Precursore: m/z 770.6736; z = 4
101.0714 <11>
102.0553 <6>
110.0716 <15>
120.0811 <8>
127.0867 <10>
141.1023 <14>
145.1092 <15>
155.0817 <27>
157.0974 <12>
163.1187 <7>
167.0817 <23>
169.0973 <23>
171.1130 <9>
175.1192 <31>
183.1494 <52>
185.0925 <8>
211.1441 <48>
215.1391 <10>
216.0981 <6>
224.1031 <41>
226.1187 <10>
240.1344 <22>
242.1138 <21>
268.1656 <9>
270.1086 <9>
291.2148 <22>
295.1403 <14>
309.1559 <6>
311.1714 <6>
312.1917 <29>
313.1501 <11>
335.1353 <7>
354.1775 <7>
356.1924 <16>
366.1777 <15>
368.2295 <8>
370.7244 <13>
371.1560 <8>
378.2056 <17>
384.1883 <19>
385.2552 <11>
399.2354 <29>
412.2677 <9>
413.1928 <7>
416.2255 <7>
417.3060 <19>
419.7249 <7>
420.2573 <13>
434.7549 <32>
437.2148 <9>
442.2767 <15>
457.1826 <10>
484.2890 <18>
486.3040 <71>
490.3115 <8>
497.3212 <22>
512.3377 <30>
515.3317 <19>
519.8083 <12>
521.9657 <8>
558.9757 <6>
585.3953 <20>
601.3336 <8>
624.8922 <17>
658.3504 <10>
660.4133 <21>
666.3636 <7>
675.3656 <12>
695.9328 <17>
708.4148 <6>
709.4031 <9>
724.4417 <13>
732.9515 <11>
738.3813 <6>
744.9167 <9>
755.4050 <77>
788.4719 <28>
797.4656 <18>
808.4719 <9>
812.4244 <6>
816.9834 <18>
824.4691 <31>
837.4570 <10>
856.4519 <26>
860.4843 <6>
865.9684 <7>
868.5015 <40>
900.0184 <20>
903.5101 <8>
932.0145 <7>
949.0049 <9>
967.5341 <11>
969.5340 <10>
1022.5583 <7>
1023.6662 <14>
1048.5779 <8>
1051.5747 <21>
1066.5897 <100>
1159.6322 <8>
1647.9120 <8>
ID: [iTRAQ4plex]-K[iTRAQ4plex]PAPK[iTRAQ4plex]S[Phospho]PGAAAGQGPSVPLTPGDTPIR (firm, 99%)
Calculated monoisotopic mass: 3078.6593 Da
Precursor error: +2.0 ppm
Intensity explained: 46%
Bonds covered: 15 of 26
Source protein: Fas-binding factor 1 (Fbf1, A2A870)
Protein positions: 201-227
Precursor neutral mass: 3078.665 Da
Explained peaks: 101.0714: imm Q; 145.1092: tag ion; 175.1192: y1; 224.1031: internal GPS-H2O; 226.1187: internal PGA; 242.1138: internal GPS; 270.1086: internal PGD; 312.1917: internal PLT; 368.2295: y3-NH3; 371.1560: internal TPGD; 378.2056: y7²⁺; 385.2552: y3; 417.3060: b1; 419.7249: y8-H2O²⁺; 486.3040: y4; 512.3377: b6-H3PO4²⁺; 585.3953: b3; 601.3336: y5; 624.8922: b9-H3PO4²⁺; 658.3504: y6; 660.4133: b10-H3PO4²⁺; 666.3636: y13-H2O²⁺; 695.9328: b11-H3PO4²⁺; 709.4031: b10²⁺; 724.4417: b12-H3PO4²⁺; 738.3813: y7-NH3; 744.9167: b11²⁺; 755.4050: y7; 788.4719: b13-H3PO4²⁺; 816.9834: b14-H3PO4²⁺; 837.4570: b13²⁺; 856.4519: y8; 865.9684: b14²⁺; 949.0049: b16-H2O²⁺; 969.5340: y9; 1023.6662: b6-H3PO4; 1048.5779: y10-H2O; 1066.5897: y10

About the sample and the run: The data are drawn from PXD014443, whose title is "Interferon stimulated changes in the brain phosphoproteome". In terms of species, the sample is from Mus musculus. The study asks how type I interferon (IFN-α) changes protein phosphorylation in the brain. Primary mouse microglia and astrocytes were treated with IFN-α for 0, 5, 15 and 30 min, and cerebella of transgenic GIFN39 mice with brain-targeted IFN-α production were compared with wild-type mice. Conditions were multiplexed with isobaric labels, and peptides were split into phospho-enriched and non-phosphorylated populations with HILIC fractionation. Recorded for this sample: material: primary astrocytes; extract: singly phosphorylated peptides; fraction: 2. The proteins had been digested by trypsin. Instrument for these spectra: Q Exactive.